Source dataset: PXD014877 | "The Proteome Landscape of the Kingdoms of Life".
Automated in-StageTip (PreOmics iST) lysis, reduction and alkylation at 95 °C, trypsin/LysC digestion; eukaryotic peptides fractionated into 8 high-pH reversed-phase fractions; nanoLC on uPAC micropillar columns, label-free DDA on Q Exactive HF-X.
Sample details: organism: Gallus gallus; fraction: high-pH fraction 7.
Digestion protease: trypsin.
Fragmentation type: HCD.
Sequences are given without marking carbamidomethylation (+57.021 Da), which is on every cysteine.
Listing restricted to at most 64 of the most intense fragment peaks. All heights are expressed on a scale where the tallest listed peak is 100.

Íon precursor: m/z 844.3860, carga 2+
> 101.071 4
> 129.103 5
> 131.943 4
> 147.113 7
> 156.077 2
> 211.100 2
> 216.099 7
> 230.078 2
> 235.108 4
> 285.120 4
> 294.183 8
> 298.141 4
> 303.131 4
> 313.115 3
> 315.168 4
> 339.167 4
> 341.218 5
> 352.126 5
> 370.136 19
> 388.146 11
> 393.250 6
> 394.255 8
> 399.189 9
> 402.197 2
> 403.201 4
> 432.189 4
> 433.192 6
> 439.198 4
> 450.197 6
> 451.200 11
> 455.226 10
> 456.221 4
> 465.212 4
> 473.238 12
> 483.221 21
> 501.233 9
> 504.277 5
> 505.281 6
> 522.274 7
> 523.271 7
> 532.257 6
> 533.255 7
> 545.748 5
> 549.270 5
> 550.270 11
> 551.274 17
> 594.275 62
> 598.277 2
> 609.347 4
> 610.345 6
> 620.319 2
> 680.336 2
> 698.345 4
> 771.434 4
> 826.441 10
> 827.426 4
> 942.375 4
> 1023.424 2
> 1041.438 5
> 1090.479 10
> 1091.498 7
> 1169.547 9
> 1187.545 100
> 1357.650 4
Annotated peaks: y1-H2O at 129.103 | y1 at 147.113 | internal GGT at 216.099 | b3 at 230.078 | b4-H2O at 313.115 | b5-H2O at 370.136 | b5 at 388.146 | a6 at 473.238 | b6-H2O at 483.221 | b6 at 501.233 | y10²⁺ at 545.748 | y11²⁺ at 594.275 | b7 at 598.277 | y6 at 620.319 | y10 at 1090.479 | y11-H2O at 1169.547 | y11 at 1187.545 | y13 at 1357.650
Proposed peptide: DGGTGLPPEEDESASVK [strong]
Modifications: none
Precursor error: -0.6 ppm
Share of listed intensity explained: 53%
Bonds covered: 7 of 16
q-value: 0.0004
From protein: CWF19-like protein 2 (CWF19L2, A0A8V0XJ94)
Stretches of unproven order: D1-G3, P8-D11, E12-V16